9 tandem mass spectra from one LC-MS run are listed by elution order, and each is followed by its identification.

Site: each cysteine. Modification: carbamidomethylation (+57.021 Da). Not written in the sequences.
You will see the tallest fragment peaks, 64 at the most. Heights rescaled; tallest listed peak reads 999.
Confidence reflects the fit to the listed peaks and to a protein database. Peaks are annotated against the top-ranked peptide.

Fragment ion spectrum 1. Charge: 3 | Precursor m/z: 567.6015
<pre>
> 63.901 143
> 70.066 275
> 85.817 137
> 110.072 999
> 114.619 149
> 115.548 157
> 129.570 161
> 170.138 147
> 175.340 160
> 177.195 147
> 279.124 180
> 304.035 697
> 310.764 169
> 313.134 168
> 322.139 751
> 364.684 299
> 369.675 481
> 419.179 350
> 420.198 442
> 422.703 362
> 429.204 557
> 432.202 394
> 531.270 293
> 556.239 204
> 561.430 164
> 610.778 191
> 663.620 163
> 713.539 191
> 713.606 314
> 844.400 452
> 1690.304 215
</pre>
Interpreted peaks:
- 432.202: y3 +PCR
- 531.270: y4 +V
- 844.400: y7 +PSE
- 422.703: y7²⁺
- 419.179: b4
- 556.239: b5 +H
- 322.139: b6²⁺ +S
- 429.204: b8²⁺ +IT
- 313.134: b6-H2O²⁺
- 369.675: b7-H2O²⁺
- 420.198: b8-H2O²⁺
- 70.066: imm(P)
- 110.072: imm(H)
Rank 1: HGSHHSITPSEVPCR
Estimated probability: 0.90
Modified residues: only the fixed ones | Calculated mass: 1699.7849 Da | Matched intensity: 60%

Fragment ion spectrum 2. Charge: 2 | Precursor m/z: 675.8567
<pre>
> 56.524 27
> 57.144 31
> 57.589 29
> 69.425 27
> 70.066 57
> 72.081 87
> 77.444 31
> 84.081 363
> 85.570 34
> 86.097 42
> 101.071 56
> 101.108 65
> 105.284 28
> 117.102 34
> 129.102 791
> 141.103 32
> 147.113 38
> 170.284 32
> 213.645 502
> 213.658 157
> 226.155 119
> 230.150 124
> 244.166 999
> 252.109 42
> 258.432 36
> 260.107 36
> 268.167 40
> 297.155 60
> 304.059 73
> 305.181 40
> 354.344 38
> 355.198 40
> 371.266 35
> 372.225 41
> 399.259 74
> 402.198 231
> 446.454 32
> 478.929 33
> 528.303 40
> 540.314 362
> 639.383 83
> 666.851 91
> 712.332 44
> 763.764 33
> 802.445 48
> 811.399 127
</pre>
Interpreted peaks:
- 147.113: y1 +K
- 244.166: y2 +P
- 372.225: y3 +Q
- 540.314: y5 +PA
- 639.383: y6 +V
- 802.445: y7 +Y
- 230.150: b2 +KT
- 402.198: b4 +GD
- 712.332: b6 +FY
- 811.399: b7 +V
- 129.102: y1-H2O
- 226.155: y2-H2O
- 355.198: y3-NH3
- 101.108: a1
- 666.851: parent-H2O²⁺
- 268.167: internal VPA
- 297.155: internal PAQ
- 70.066: imm(P)
- 72.081: imm(V)
- 84.081: imm(K-NH3)
- 101.071: imm(Q)
Rank 1: KTGDFYVPAQPK
Estimated probability: 0.99
Modified residues: none | Calculated mass: 1349.6980 Da | Matched intensity: 72%

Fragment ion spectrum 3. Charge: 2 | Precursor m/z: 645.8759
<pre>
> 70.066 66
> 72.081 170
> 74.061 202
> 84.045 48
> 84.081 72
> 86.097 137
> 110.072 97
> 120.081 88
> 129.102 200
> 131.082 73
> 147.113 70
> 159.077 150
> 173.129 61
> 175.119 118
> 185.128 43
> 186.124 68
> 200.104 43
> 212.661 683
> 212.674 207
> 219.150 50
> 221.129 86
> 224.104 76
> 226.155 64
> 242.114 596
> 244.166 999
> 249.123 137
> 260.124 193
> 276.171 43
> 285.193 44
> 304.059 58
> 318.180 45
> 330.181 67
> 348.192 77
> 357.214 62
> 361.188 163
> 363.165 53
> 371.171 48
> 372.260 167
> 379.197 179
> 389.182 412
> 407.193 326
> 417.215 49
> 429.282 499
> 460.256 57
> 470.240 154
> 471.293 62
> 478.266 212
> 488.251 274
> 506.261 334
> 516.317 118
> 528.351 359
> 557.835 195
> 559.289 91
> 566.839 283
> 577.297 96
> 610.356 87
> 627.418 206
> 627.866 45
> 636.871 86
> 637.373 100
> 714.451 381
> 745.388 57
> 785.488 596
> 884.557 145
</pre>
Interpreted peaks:
- 147.113: y1 +K
- 244.166: y2 +P
- 372.260: y3 +K
- 429.282: y4 +G
- 528.351: y5 +V
- 627.418: y6 +V
- 714.451: y7 +S
- 785.488: y8 +A
- 884.557: y9 +V
- 516.317: y10²⁺ +F
- 566.839: y11²⁺ +T
- 610.356: y12²⁺ +S
- 159.077: b2 +AS
- 260.124: b3 +T
- 407.193: b4 +F
- 506.261: b5 +V
- 577.297: b6 +A
- 129.102: y1-H2O
- 226.155: y2-H2O
- 557.835: y11-H2O²⁺
- 242.114: b3-H2O
- 389.182: b4-H2O
- 488.251: b5-H2O
- 559.289: b6-H2O
- 745.388: b8-H2O
- 131.082: a2
- 379.197: a4
- 478.266: a5
- 636.871: parent-H2O²⁺
- 186.124: internal GK
- 221.129: internal TF-CO
- 249.123: internal TF
- 285.193: internal VGK
- 318.180: internal FVA
- 330.181: internal TFV-H2O
- 348.192: internal TFV
- 357.214: internal VASV
- 70.066: imm(P)
- 72.081: imm(V)
- 74.061: imm(T)
- 84.081: imm(K-NH3)
- 120.081: imm(F)
- 637.373: parent-H2O²⁺ iso1
Rank 1: ASTFVASVVGKPK
Estimated probability: 0.99
Modified residues: none | Calculated mass: 1289.7343 Da | Matched intensity: 79%

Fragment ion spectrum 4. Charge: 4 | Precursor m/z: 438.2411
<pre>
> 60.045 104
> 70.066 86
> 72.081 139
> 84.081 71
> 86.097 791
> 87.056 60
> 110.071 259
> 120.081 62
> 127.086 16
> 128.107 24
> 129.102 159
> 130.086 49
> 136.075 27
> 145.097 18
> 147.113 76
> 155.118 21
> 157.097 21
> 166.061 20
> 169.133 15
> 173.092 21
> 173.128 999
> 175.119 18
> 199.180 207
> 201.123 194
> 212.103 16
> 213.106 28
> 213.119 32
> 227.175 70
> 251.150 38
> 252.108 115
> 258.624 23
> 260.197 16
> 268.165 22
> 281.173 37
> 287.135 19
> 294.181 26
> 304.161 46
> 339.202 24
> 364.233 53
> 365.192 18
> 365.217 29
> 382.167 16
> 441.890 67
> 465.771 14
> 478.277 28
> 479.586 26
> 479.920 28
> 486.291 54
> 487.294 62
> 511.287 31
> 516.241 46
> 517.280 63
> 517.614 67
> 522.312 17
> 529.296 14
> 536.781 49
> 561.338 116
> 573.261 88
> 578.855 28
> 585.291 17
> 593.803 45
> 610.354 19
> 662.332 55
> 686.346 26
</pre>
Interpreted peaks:
- 147.113: y1 +K
- 294.181: y2 +F
- 365.217: y3 +A
- 561.338: y5 +PV
- 281.173: y5²⁺
- 536.781: y9²⁺
- 593.803: y10²⁺ +N
- 662.332: y11²⁺ +H
- 441.890: y11³⁺
- 479.586: y12³⁺ +I
- 517.280: y13³⁺ +L
- 201.123: b2 +SL
- 129.102: y1-H2O
- 130.086: y1-NH3
- 585.291: y10-NH3²⁺
- 60.045: a1
- 173.128: a2
- 199.180: internal LL-CO
- 212.103: internal NP
- 227.175: internal LL
- 251.150: internal IH
- 252.108: internal HN
- 268.165: internal PVA
- 364.233: internal LIH
- 365.192: internal IHN
- 478.277: internal LIHN
- 70.066: imm(P)
- 72.081: imm(V)
- 84.081: imm(K-NH3)
- 86.097: imm(L/I)
- 87.056: imm(N)
- 110.071: imm(H)
- 120.081: imm(F)
- 136.075: imm(Y)
- 479.920: y12³⁺ iso1
- 517.614: y13³⁺ iso1
Rank 1: SLLIHNPNYHPVAFK
Estimated probability: 0.99
Modified residues: none | Calculated mass: 1748.9362 Da | Matched intensity: 85%

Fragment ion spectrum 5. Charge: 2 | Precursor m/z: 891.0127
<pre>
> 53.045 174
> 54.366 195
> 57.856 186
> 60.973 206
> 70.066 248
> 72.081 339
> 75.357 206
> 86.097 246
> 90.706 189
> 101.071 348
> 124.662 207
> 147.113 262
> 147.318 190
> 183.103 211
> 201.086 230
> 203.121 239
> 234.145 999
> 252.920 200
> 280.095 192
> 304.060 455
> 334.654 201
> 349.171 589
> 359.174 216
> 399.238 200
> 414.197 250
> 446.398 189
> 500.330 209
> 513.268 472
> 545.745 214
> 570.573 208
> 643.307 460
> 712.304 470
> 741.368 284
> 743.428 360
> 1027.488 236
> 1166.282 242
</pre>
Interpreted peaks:
- 147.113: y1 +K
- 234.145: y2 +S
- 349.171: y3 +D
- 743.428: y7
- 414.197: b4
- 513.268: b5 +V
- 70.066: imm(P)
- 72.081: imm(V)
- 86.097: imm(L/I)
Rank 1: AVENVNKVIAPALIDSK
Estimated probability: 0.90
Modified residues: none | Calculated mass: 1780.0094 Da | Matched intensity: 36%

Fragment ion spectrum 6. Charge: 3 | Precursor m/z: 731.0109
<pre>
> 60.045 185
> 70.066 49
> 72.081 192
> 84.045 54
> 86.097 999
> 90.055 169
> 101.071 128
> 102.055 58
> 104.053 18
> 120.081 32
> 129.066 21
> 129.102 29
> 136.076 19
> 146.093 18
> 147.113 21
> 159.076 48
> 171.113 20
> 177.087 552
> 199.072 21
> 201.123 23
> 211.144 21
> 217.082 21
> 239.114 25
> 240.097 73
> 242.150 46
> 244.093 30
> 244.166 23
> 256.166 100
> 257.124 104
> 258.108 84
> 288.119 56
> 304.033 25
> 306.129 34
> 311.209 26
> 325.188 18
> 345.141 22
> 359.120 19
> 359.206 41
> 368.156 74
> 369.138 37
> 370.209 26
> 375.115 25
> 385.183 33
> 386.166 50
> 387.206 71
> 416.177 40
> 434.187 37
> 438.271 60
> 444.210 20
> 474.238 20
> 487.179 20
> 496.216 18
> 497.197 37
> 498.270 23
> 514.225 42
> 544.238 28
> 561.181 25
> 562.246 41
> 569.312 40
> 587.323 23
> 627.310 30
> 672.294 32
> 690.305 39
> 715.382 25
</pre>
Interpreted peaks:
- 90.055: y1 +A
- 177.087: y2 +S
- 306.129: y3 +E
- 434.187: y4 +Q
- 562.246: y5 +Q
- 690.305: y6 +Q
- 256.166: b3 +VGV
- 387.206: b4 +M
- 474.238: b5 +S
- 587.323: b6 +I
- 715.382: b7 +Q
- 159.076: y2-H2O
- 288.119: y3-H2O
- 416.177: y4-H2O
- 544.238: y5-H2O
- 672.294: y6-H2O
- 569.312: b6-H2O
- 129.102: a2
- 129.066: internal AG
- 199.072: internal ES-H2O
- 201.123: internal SI
- 217.082: internal ES
- 240.097: internal QE-H2O
- 242.150: internal IQ
- 244.093: internal QD
- 257.124: internal QQ
- 258.108: internal QE
- 345.141: internal QES
- 359.120: internal DAGD
- 368.156: internal QQE-H2O
- 370.209: internal LQQ
- 375.115: internal GDSD
- 385.183: internal QQQ
- 386.166: internal QQE
- 444.210: internal SIQD
- 498.270: internal LQQQ
- 514.225: internal QQQE
- 60.045: imm(S)
- 72.081: imm(V)
- 84.045: imm(E-H2O)
- 86.097: imm(L/I)
- 101.071: imm(Q)
- 102.055: imm(E)
- 104.053: imm(M)
Rank 1: VGVMSIQDAGDSDLLQQQESA
Estimated probability: 0.99
Modified residues: none | Calculated mass: 2190.0110 Da | Matched intensity: 87%

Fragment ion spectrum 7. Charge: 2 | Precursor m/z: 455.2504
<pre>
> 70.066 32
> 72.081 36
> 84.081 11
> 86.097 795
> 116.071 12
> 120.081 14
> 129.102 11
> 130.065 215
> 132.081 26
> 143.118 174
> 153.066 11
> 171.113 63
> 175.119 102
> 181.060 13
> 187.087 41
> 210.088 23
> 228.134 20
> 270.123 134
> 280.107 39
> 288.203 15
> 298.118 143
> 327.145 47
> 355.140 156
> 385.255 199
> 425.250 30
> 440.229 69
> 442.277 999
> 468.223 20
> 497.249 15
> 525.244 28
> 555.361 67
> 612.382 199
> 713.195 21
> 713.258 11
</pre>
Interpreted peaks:
- 175.119: y1 +R
- 288.203: y2 +L
- 385.255: y3 +P
- 442.277: y4 +G
- 555.361: y5 +L
- 612.382: y6 +G
- 298.118: b2 +[-17.0265]-QW
- 355.140: b3 +G
- 468.223: b4 +L
- 525.244: b5 +G
- 425.250: y4-NH3
- 280.107: b2-H2O
- 270.123: a2
- 327.145: a3
- 440.229: a4
- 497.249: a5
- 143.118: internal GL-CO
- 171.113: internal GL
- 228.134: internal GLG
- 70.066: imm(P)
- 86.097: imm(L/I)
Rank 1: [-17.0265]-QWGLGPLR
Estimated probability: 0.99
Modified residues: cyclisation to pyroglutamate on the N-terminus | Calculated mass: 908.4868 Da | Matched intensity: 88%

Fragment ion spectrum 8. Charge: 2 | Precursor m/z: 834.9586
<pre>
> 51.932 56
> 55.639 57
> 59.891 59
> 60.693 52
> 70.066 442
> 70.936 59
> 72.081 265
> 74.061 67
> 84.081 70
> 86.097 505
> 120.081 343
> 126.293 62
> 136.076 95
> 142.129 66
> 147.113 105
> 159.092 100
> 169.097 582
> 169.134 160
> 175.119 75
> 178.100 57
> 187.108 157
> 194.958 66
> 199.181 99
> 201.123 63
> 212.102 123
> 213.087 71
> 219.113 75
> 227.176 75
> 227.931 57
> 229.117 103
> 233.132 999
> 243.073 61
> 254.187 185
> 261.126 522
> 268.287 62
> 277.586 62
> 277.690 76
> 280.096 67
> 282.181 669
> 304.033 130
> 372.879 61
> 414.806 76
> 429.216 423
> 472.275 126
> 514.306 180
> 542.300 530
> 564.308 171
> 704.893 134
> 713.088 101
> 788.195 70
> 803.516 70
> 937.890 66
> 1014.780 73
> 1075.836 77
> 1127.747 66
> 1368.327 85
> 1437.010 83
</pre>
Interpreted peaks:
- 147.113: y1 +K
- 472.275: y4 +PID
- 564.308: y10²⁺
- 704.893: y13²⁺ +PAI
- 261.126: b2 +M[+15.9949]I
- 429.216: b4 +PA
- 542.300: b5 +I
- 233.132: a2
- 514.306: a5
- 169.097: internal PA
- 201.123: internal SL
- 229.117: internal ID
- 282.181: internal IPA
- 70.066: imm(P)
- 84.081: imm(K-NH3)
- 86.097: imm(L/I)
- 120.081: imm(F)
Rank 1: M[+15.9949]IPAIPPFNSLPIDK
Estimated probability: 0.90
Modified residues: oxidation on M1 | Calculated mass: 1667.8957 Da | Matched intensity: 64%

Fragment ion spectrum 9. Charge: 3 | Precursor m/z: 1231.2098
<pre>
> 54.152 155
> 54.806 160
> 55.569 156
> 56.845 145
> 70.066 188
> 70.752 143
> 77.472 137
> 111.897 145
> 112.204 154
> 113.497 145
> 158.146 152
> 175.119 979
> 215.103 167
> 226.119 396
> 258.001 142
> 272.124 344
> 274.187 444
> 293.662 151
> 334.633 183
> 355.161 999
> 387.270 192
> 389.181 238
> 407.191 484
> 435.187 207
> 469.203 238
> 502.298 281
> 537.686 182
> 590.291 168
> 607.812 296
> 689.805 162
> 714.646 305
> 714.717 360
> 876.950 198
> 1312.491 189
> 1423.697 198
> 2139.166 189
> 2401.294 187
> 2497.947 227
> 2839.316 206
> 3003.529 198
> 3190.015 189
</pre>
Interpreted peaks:
- 175.119: y1 +R
- 274.187: y2 +V
- 387.270: y3 +I
- 502.298: y4 +D
- 607.812: y10²⁺
- 215.103: b2 +VD
- 272.124: b3 +G
- 435.187: b4 +Y
- 407.191: a4
- 355.161: internal PQE
- 469.203: internal ENPQ
- 70.066: imm(P)
Rank 1: VDGYPCVFYGDLYGCGGENPQEPMNQLEDIVR
Estimated probability: 0.90
Modified residues: only the fixed ones | Calculated mass: 3690.6065 Da | Matched intensity: 46%

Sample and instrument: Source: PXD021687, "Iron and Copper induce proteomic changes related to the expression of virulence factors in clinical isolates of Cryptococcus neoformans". Species sampled: Cryptococcus neoformans VNI. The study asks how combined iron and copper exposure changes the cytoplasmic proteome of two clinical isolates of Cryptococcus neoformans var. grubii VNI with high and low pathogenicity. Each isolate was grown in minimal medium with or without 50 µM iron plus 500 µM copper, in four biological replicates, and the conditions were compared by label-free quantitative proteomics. Protein digestion was performed with trypsin. The mass spectrometer was Q Exactive HF.